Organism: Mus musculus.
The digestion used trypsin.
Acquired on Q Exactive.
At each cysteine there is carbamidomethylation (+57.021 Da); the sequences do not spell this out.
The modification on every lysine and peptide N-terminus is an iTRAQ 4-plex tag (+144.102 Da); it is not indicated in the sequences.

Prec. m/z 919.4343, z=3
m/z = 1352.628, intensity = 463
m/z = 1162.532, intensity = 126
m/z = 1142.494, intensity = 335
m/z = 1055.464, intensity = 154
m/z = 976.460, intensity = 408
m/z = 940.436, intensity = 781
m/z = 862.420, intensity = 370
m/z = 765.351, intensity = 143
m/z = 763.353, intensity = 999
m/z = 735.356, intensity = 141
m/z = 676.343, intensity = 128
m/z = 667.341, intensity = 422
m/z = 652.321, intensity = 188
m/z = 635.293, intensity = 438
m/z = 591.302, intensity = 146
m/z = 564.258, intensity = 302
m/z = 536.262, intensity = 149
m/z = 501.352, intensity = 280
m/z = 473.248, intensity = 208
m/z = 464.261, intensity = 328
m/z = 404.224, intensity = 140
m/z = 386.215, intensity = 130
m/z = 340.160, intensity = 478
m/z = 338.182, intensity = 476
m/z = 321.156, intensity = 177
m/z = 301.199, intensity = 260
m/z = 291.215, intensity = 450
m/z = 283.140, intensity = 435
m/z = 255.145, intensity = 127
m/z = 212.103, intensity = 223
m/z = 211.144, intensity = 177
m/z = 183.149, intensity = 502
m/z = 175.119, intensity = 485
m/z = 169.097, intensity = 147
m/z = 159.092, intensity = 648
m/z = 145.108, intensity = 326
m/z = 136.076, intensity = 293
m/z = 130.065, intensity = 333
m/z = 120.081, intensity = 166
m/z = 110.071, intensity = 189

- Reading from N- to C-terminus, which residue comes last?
  R, arginine.

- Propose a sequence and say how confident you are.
  SATCAQVNWEIPLSN(deam)GTDVTEYR
Confidence in the match: 0.99
Lower-ranked matches: none

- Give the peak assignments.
  imm. Y (136.076), cleaved tag (145.108), imm. W (159.092), y(1) (175.119), internal IP-CO (183.149), internal IP (211.144), y(2)-NH3 (321.156), y(2) (338.182), b(3)-H2O (386.215), b(3) (404.224), a(4) (536.262), b(4) (564.258), b(5) (635.293), y(5) (667.341), a(6) (735.356), b(6) (763.353), b(7) (862.420), y(8) (940.436), b(8) (976.460), y(9) (1055.464), y(10) (1142.494), b(9) (1162.532), y(12) (1352.628)

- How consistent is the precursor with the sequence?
  Calculated m/z 919.4366 implies an error of -2.6 ppm.

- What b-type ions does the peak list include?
  b3, b4, b5, b6, b7, b8 and b9.

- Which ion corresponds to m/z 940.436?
  The ion at m/z 940.436 is y(8), corresponding to the last 8 residues (GTDVTEYR), charge 1+.

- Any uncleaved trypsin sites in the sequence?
  Missed sites: 0.